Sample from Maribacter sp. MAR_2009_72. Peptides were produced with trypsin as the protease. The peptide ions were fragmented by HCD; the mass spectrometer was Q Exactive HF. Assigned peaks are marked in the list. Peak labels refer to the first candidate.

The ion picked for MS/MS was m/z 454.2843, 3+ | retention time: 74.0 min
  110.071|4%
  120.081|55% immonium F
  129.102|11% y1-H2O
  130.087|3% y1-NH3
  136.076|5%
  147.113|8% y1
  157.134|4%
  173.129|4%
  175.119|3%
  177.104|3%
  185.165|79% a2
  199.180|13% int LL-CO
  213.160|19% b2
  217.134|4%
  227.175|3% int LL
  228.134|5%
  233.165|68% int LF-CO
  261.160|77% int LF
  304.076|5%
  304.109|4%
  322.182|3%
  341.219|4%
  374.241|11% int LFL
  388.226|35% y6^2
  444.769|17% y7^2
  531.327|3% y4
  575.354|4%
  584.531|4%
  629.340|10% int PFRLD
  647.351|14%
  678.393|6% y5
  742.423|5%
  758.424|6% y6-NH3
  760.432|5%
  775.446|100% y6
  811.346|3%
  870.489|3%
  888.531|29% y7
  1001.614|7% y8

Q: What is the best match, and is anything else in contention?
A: VLFLLPFRLDK (0.99)

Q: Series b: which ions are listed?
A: b2.